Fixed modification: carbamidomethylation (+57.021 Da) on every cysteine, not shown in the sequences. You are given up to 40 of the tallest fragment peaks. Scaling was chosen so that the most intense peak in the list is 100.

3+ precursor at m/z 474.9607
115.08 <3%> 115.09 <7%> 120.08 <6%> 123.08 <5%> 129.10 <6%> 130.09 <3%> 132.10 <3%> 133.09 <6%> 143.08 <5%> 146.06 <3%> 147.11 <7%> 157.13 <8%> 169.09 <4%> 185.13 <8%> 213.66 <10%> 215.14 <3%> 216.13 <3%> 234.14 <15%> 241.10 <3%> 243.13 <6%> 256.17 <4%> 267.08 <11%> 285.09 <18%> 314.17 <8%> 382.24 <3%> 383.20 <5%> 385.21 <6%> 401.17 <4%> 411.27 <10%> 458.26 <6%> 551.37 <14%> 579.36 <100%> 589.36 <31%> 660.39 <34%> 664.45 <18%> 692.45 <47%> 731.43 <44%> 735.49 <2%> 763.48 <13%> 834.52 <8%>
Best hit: [+42.0106]-LRVPAIAALELSK
Confidence: 0.75
Also possible: none
Fragment ions:
579.36,b5
692.45,b6
731.43,y7
660.39,y6
589.36,y5
664.45,a6
234.14,y2
551.37,a5
763.48,b7
411.27,b3
185.13,AI internal
834.52,b8
157.13,AI-CO internal
314.17,ALE internal
115.09,AA-CO internal
147.11,y1
243.13,LE internal
129.10,y1-H2O
385.21,AALE internal
458.26,y4-H2O
143.08,AA internal
256.17,AIA internal
215.14,LE-CO internal
130.09,y1-NH3
216.13,y2-H2O
382.24,b7++
735.49,a7

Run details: The material is from Nicotiana benthamiana. Experimental condition: material: leaf; extract: streptavidin-enriched biotinylated proteins; treatment: biotin labelling; method: Q Exactive HF, top7; pooled peak list. Protein cleavage by trypsin. Fragment m/z values are singly charged equivalents where a charge could be assigned, and as recorded otherwise.